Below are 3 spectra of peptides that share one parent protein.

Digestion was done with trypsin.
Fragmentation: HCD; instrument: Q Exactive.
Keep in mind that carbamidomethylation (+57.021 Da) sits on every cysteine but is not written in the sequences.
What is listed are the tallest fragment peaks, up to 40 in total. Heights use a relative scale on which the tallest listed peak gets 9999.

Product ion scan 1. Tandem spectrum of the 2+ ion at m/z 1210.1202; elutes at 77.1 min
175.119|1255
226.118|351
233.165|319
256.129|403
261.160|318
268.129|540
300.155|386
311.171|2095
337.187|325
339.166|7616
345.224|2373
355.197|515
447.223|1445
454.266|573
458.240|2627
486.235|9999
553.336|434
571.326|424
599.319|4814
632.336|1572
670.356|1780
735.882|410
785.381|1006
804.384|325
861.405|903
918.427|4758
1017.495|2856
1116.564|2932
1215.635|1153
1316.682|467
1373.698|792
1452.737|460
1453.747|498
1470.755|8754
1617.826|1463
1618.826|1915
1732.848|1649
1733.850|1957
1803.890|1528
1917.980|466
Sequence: QVGAFLADFPGTVVVGGGDTAN(deam)AVR (98%)
Peak annotations: {"y1": 175.119, "y3": 345.224, "y6": 632.336, "y8": 804.384, "y9": 861.405, "y10": 918.427, "y11": 1017.495, "y12": 1116.564, "y13": 1215.635, "y14": 1316.682, "y15": 1373.698, "y16": 1470.755, "y16++": 735.882, "y17": 1617.826, "y18": 1732.848, "y19": 1803.890, "y16-H2O": 1452.737, "b3-NH3": 268.129, "b4-NH3": 339.166, "b5-NH3": 486.235, "b6-NH3": 599.319, "b7-NH3": 670.356, "b8-NH3": 785.381, "int(FL-CO)": 233.165, "int(PGT)": 256.129, "int(FL)": 261.160, "int(LAD)": 300.155, "int(PGTV)": 355.197, "int(FLAD)": 447.223, "int(PGTVV)": 454.266, "int(PGTVVV)": 553.336, "y16-H2O isotope": 1453.747, "y17 isotope": 1618.826, "y18 isotope": 1733.850}

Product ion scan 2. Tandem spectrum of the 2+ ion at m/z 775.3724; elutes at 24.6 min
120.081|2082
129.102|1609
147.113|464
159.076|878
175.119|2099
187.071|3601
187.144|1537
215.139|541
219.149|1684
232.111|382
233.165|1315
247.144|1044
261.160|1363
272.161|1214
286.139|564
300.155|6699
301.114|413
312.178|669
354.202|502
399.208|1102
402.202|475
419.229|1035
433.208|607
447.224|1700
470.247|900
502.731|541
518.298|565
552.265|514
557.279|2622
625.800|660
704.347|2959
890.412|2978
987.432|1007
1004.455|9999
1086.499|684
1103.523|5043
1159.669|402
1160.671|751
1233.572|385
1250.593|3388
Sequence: GEIFVNDAFSASHR (99%)
Peak annotations: {"y1": 175.119, "y2": 312.178, "y3": 399.208, "y4": 470.247, "y5": 557.279, "y6": 704.347, "y8": 890.412, "y9": 1004.455, "y9++": 502.731, "y10": 1103.523, "y10++": 552.265, "y11": 1250.593, "y11++": 625.800, "b2": 187.071, "b3": 300.155, "b4": 447.224, "y9-NH3": 987.432, "y10-NH3": 1086.499, "y11-NH3": 1233.572, "a2": 159.076, "a3": 272.161, "a4": 419.229, "int(FV-CO)": 219.149, "int(IF-CO)": 233.165, "int(FV)": 247.144, "int(IF)": 261.160, "int(NDA)": 301.114, "immonium F": 120.081}

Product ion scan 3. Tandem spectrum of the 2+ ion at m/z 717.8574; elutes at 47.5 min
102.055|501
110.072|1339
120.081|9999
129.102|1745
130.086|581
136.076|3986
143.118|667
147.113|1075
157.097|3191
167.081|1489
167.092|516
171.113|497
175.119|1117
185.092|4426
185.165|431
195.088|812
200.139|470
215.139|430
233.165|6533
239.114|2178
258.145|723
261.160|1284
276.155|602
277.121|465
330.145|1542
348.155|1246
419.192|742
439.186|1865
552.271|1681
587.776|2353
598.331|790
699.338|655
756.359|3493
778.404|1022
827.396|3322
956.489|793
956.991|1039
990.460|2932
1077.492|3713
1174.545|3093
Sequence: FLPSYAGFLM(diox)EK (90%)
Peak annotations: {"y1": 147.113, "y2": 276.155, "y3": 439.186, "y4": 552.271, "y5": 699.338, "y6": 756.359, "y7": 827.396, "y8": 990.460, "y9": 1077.492, "y10": 1174.545, "y10++": 587.776, "b2": 261.160, "y1-H2O": 129.102, "y1-NH3": 130.086, "y2-H2O": 258.145, "a2": 233.165, "int(PS-CO)": 157.097, "int(PS-H2O)": 167.081, "int(PS)": 185.092, "int(LM(diox))": 277.121, "int(PSY-H2O)": 330.145, "int(PSY)": 348.155, "int(PSYA)": 419.192, "immonium E": 102.055, "immonium F": 120.081, "immonium Y": 136.076}

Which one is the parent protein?
Phosphoglycerate kinase (pgk, B5Y8I0, Coprothermobacter proteolyticus).

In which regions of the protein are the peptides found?
GEIFVNDAFSASHR (139-152), FLPSYAGFLMEK (163-174), QVGAFLADFPGTVVVGGGDTANAVR (332-356).

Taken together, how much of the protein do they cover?
That is 51 of 393 residues, so 13%.